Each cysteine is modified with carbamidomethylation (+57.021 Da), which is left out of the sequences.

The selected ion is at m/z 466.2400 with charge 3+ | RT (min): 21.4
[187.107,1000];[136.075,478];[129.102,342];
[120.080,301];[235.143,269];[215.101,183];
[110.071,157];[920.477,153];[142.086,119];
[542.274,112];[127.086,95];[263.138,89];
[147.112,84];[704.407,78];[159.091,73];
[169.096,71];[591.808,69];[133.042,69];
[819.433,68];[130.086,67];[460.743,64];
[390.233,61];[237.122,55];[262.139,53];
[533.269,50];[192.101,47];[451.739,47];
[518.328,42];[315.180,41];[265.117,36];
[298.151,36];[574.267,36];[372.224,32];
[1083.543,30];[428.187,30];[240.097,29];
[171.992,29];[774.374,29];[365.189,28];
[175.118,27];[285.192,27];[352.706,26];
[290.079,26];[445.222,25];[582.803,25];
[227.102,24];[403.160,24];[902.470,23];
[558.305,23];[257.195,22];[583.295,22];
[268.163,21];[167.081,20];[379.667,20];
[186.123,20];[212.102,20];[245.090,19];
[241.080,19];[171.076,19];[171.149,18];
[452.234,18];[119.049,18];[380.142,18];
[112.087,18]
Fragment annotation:
* 129.102 = y1-H2O
* 130.086 = y1-NH3
* 136.075 = imm(Y)
* 147.112 = y1
* 159.091 = imm(W)
* 187.107 = a2
* 215.101 = b2
* 235.143 = VY-CO internal
* 237.122 = YT-CO internal
* 257.195 = KK internal
* 262.139 = y2
* 263.138 = VY internal
* 265.117 = YT internal
* 315.180 = WK internal
* 352.706 = y5++
* 372.224 = y3-H2O
* 380.142 = YTD internal
* 390.233 = y3
* 403.160 = TDW internal
* 451.739 = y7-H2O++
* 452.234 = y7-NH3++
* 460.743 = y7++
* 518.328 = y4
* 533.269 = y8-H2O++
* 542.274 = y8++
* 558.305 = DWKK internal
* 582.803 = y9-H2O++
* 583.295 = y9-NH3++
* 591.808 = y9++
* 704.407 = y5
* 819.433 = y6
* 902.470 = y7-H2O
* 920.477 = y7
* 1083.543 = y8
Putative IDs:
#1 DVVYTDWKKDK, probability 0.99
Chemical formula: C64H97N15O20
Monoisotopic mass: 1395.7034 Da
Explained intensity: 73%
Backbone bonds with an ion: 9 of 10
From protein: Alpha-1-acid glycoprotein 1 (ORM1, P02763)
Species: Homo sapiens
Neutral mass: 1395.698 Da

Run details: Source species: Homo sapiens. Recorded for this sample: material: urine; clinical group: healthy; extract: protein fraction (ultrafiltration retentate, digested); fraction: fraction 7-9; method: LC-MS/MS, Q Exactive. These are HCD spectra.